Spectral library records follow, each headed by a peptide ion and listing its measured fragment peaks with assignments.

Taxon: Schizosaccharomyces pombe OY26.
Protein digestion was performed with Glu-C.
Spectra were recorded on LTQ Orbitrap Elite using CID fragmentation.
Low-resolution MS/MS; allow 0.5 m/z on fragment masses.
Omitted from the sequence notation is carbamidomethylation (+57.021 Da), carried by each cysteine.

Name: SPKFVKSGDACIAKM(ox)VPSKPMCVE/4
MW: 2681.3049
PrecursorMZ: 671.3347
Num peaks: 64
460.34 8 b4
474.23 25
517.70 10
519.13 9
525.29 13
546.79 10
549.13 18
558.42 47
559.44 17
564.18 8
570.30 42
573.64 12
577.39 8
579.12 10
579.75 56 y15^3+ or b16^3+
589.24 9
589.90 9
600.40 8
602.89 15
605.18 13
607.31 9
610.22 42
612.20 27
616.38 9
618.50 9
624.01 8
627.85 79
630.29 12
631.95 9
635.08 34 y5
636.36 9
640.93 8
681.60 38 b13^2+
701.41 21
702.48 11
734.24 11
745.12 9
745.85 57 b14^2+
749.38 9
772.41 15
776.44 9
777.04 8
782.42 8
784.51 11
790.64 9
791.77 12
800.45 30
801.41 11
802.56 12
813.26 74
818.71 9
825.13 14
833.43 11
834.29 9
836.91 46
840.00 8
846.38 94
865.94 8 y23^3+
868.27 17
869.23 100 y15^2+
874.67 13
947.42 58 y8
948.42 31 y8 M+1
949.47 15
Estimated probability: 99%